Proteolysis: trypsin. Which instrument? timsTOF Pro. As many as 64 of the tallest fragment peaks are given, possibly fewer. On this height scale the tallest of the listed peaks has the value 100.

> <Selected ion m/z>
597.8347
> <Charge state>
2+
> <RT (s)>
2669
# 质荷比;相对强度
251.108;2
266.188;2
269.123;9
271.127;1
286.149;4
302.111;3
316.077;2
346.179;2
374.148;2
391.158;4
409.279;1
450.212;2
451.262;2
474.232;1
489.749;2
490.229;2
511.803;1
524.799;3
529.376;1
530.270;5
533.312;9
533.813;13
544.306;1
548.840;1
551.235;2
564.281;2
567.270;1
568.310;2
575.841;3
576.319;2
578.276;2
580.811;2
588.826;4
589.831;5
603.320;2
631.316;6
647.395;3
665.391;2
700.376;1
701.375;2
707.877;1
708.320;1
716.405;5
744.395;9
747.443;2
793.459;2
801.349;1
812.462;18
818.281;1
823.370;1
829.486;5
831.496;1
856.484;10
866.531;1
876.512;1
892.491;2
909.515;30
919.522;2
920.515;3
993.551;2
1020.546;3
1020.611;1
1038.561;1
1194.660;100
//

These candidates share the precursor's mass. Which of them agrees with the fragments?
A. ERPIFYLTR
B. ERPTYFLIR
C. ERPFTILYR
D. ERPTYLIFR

C, i.e. ERPFTILYR.

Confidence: 0.99
Ion assignments: {"b2-NH3": 269.123, "b2": 286.149, "y3": 451.262, "y8-NH3++": 524.799, "b4": 530.270, "y8++": 533.312, "precursor-H2O++": 588.826, "a5": 603.320, "b5": 631.316, "y5": 665.391, "a6": 716.405, "b6": 744.395, "y6": 812.462, "y7-NH3": 892.491, "y7": 909.515, "b8": 1020.546, "precursor": 1194.660}